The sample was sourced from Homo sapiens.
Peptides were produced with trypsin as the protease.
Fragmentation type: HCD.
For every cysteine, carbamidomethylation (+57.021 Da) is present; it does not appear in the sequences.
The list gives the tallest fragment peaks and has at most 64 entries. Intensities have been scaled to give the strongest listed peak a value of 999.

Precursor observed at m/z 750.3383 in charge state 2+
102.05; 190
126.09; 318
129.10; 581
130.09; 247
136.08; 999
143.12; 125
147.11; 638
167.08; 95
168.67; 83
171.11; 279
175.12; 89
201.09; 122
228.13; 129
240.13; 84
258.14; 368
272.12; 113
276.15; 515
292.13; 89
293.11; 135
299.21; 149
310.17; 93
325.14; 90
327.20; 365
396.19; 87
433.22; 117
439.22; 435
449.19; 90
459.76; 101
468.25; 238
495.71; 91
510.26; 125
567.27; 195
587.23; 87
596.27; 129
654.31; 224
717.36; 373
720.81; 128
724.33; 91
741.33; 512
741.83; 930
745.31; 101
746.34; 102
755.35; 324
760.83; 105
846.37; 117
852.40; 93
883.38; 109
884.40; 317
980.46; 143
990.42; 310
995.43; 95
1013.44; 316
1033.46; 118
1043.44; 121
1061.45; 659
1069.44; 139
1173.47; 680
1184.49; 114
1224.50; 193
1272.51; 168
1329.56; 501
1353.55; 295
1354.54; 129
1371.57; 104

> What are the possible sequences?
1) (ac)-KGVCEETSGAYEK, 0.99

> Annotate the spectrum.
[(102.05, "imm E"), (129.10, "y1-18"), (130.09, "y1-17"), (136.08, "imm Y"), (143.12, "a1"), (147.11, "y1"), (171.11, "b1"), (228.13, "b2"), (258.14, "y2-18"), (276.15, "y2"), (292.13, "internal-GAY"), (293.11, "internal-YE"), (299.21, "a3"), (310.17, "b3-17"), (327.20, "b3"), (439.22, "y3"), (495.71, "b9^2"), (510.26, "y4"), (567.27, "y5"), (654.31, "y6"), (741.33, "p-18^2"), (741.83, "p-17^2"), (755.35, "y7"), (846.37, "b7"), (884.40, "y8"), (990.42, "b9"), (995.43, "y9-18"), (1013.44, "y9"), (1033.46, "a10"), (1043.44, "b10-18"), (1061.45, "b10"), (1173.47, "y10"), (1329.56, "y12"), (1353.55, "b12")]